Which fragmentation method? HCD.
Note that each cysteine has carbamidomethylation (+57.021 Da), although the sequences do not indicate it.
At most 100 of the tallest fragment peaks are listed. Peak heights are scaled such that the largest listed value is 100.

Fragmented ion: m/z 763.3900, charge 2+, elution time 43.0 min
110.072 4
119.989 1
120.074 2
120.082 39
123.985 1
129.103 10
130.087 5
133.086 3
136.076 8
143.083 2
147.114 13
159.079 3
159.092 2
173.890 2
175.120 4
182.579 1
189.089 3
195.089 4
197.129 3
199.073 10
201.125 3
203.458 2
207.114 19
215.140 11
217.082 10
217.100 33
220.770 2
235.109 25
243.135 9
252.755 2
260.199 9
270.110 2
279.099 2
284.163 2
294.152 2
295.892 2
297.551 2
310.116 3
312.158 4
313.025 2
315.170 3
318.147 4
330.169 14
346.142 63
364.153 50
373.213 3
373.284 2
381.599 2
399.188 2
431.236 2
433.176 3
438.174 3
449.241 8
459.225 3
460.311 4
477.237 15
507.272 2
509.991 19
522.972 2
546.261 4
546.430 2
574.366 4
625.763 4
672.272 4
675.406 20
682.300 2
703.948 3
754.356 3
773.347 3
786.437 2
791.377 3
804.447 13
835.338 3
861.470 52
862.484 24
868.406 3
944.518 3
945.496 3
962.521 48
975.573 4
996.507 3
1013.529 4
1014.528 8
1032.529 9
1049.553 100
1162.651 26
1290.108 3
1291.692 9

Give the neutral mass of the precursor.
Using (m/z − 1.00728) × 2, the mass is 1524.765 Da.

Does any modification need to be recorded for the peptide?
No.

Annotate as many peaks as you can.
y1 +K	147.114
y2 +I	260.199
y3 +L	373.284
y4 +S	460.311
y5 +N	574.366
y6 +T	675.406
y7 +E	804.447
y8 +G	861.470
y8++	431.236
y9 +T	962.521
y10 +S	1049.553
y11 +L	1162.651
y12 +E	1291.692
b2 +FS	235.109
b3 +E	364.153
b4 +L	477.237
y1-H2O	129.103
y1-NH3	130.087
y7-H2O	786.437
y9-H2O	944.518
y9-NH3	945.496
y10-NH3	1032.529
b2-H2O	217.100
b3-H2O	346.142
b4-H2O	459.225
b5-H2O	546.261
a2	207.114
a4	449.241
int(TG)	159.079
int(ST)	189.089
int(SE-H2O)	199.073
int(LS)	201.125
int(EL-CO)	215.140
int(SE)	217.082
int(EL)	243.135
int(SEL-H2O)	312.158
int(NSL)	315.170
int(SEL)	330.169
imm(F)	120.082

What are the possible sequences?
  FSELSTGETNSLIK [probable, 90%]

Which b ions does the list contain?
b2, b3 and b4.

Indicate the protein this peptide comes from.
Toll-like receptor 2 (TLR2, O60603), residues 239 to 252.